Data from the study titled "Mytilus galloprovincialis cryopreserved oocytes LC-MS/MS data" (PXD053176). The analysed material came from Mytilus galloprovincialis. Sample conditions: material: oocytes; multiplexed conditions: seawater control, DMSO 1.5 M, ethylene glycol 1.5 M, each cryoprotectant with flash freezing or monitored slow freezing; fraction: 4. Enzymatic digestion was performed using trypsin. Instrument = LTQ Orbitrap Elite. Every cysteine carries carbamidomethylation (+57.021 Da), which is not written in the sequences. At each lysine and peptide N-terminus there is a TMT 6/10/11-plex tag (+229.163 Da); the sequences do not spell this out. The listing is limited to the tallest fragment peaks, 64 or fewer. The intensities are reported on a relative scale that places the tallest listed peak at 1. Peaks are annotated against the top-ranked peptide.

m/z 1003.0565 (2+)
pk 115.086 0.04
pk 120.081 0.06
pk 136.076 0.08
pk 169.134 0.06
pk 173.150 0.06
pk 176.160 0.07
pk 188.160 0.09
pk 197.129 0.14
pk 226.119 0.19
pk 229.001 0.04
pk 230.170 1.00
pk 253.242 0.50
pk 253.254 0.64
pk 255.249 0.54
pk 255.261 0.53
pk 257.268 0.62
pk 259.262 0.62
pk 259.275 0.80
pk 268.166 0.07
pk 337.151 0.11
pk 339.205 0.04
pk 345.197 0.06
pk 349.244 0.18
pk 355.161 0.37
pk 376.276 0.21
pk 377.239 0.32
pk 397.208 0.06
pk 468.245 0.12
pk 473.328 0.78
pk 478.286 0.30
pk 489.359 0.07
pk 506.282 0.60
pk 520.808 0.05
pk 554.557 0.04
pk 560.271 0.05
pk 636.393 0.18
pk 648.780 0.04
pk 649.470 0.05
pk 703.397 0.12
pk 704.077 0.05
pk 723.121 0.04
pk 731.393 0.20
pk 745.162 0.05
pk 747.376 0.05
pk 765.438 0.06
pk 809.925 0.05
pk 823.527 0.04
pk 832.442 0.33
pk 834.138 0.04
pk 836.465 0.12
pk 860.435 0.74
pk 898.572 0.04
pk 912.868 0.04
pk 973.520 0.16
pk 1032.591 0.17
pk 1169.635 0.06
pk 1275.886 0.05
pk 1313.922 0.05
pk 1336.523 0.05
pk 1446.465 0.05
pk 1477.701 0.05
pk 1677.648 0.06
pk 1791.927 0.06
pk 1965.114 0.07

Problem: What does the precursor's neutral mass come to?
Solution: 2004.098 Da, obtained as 2 × (m/z − 1.00728).

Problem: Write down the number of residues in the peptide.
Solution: The peptide is 13 residues long.

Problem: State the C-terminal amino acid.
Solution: The residue is lysine (K).

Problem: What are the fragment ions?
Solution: F immonium (120.08); Y immonium (136.08); tag ion (230.17); int. PVA (268.17); int. EPQ-18 (337.15); a1 (349.24); int. EPQ (355.16); y1 (376.28); b1 (377.24); int. PVAE (397.21); int. PQEI (468.25); y2 (473.33); a2 (478.29); b2 (506.28); int. PVAEY (560.27); y3 (636.39); a4 (703.40); b4 (731.39); y4 (765.44); a5 (832.44); y5 (836.47); b5 (860.44); b6 (973.52); y7 (1032.59); b8 (1169.64)

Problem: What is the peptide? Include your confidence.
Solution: FEPQEIPVAEYPK, 99%

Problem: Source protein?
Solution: Acyclic terpene utilisation N-terminal domain-containing protein (MGAL_10B047402, A0A8B6HD83), residues 496 to 508; it is shared, with other genes numbering 1.

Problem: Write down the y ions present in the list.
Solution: y1, y2, y3, y4, y5 and y7.

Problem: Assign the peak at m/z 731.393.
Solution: m/z 731.393 = b4; the first 4 residues (FEPQ), charge 1+.